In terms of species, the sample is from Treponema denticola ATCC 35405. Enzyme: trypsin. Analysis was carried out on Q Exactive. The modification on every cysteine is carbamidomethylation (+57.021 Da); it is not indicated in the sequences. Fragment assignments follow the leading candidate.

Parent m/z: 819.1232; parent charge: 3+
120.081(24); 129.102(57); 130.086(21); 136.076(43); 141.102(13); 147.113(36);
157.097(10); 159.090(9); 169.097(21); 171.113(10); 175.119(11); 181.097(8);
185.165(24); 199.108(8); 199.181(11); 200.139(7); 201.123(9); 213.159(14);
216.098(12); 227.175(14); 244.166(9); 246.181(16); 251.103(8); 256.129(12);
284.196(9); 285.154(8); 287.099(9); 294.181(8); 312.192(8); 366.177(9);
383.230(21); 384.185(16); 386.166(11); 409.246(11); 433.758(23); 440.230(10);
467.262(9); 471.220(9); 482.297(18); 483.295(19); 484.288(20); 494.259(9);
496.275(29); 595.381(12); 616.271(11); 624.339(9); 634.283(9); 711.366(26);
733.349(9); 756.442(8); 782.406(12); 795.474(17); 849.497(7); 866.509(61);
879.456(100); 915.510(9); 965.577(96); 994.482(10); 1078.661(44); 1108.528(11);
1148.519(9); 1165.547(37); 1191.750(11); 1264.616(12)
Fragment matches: {"879.46": "y8", "965.58": "b10", "866.51": "b9", "129.10": "y1-18", "1078.66": "b11", "136.08": "Y immonium", "1165.55": "y11", "147.11": "y1", "496.28": "y4", "711.37": "y6", "185.17": "internal VI-28", "120.08": "b3-18^2+", "433.76": "b9^2+", "169.10": "internal PA", "130.09": "y1-17", "383.23": "internal PTLA", "484.29": "b5", "483.30": "b10^2+", "482.30": "internal PTLAV", "795.47": "b8", "384.19": "internal PASQ", "246.18": "y2", "213.16": "internal VI", "227.18": "internal IL", "141.10": "internal PA-28", "1264.62": "y12", "216.10": "internal SQ", "782.41": "y7", "256.13": "internal PAS", "595.38": "internal PTLAVI", "386.17": "internal VGND", "199.18": "internal IL-28", "409.25": "y3", "1191.75": "b12", "1108.53": "y10", "994.48": "y9", "440.23": "y8^2+", "157.10": "internal GV", "171.11": "internal AV", "1148.52": "y11-17", "624.34": "y5", "471.22": "internal PASQS", "634.28": "internal PASQSY", "284.20": "internal LAV", "287.10": "internal GND", "467.26": "b5-17", "181.10": "internal PT-18", "285.15": "internal GVQ", "294.18": "internal PTL-18", "199.11": "internal PT", "251.10": "internal SY", "312.19": "internal PTL", "200.14": "b2"}
Candidates, best first: {"AKGVQPTLAVILVGNDPASQSYVK": 0.99}
PTMs: none
Chemical formula: C110H183N29O34
Calculated monoisotopic mass: 2454.3482 Da
Precursor error: -0.2 ppm
Matched intensity: 92%
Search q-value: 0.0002
From protein: Bifunctional protein FolD (folD, Q73RS2)
Position in protein: 28-51
Protein's organism: Treponema denticola
Precursor neutral mass: 2454.348 Da
Residues the ladder does not order: A1-K2, G3-Q5, P6-L8